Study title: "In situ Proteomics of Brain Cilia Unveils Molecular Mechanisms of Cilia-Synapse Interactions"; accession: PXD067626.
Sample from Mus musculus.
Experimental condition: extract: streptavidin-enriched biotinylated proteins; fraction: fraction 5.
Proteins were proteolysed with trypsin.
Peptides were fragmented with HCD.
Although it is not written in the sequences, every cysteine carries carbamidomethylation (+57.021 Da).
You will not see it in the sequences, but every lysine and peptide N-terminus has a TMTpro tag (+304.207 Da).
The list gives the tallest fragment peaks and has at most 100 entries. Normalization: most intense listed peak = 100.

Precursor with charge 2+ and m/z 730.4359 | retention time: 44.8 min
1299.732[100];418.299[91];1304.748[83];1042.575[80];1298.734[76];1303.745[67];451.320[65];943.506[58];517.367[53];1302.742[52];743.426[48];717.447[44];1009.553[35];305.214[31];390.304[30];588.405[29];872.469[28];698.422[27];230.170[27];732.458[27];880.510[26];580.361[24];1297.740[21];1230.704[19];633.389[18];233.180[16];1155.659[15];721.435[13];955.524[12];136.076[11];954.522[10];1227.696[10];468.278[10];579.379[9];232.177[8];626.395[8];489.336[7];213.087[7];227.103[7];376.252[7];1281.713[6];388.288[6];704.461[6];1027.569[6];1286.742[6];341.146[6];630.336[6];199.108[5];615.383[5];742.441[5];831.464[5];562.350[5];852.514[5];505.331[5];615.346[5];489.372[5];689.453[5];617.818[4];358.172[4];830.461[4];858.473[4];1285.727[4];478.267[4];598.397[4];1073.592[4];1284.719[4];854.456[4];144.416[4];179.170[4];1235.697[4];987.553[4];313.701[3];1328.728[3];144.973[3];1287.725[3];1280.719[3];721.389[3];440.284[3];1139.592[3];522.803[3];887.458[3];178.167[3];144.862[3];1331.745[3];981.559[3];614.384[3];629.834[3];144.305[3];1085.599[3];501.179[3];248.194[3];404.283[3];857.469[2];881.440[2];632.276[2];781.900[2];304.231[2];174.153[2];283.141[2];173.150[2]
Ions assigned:
451.320	y1 +K
580.361	y2 +E
743.426	y3 +Y
872.469	y4 +E
943.506	y5 +A
1042.575	y6 +V
418.299	b1 +I
517.367	b2 +V
588.405	b3 +A
717.447	b4 +E
880.510	b5 +Y
1009.553	b6 +E
562.350	y2-H2O
854.456	y4-H2O
390.304	a1
489.372	a2
689.453	a4
852.514	a5
981.559	a6
721.435	precursor-H2O²⁺
136.076	immonium Y
305.214	tag ion
Peptide: IVAEYEK - high
Elemental formula: C55[13C]14H112N10[15N]4O19
Precursor error: -0.5 ppm
Explained intensity: 45%
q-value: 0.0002
Probably mixed in: LSQVPENCPDYQK [z=3] - b2 505.331, y2 579.379, b3 633.389, b4 732.458, y3 742.441, y4 857.469, y5 954.522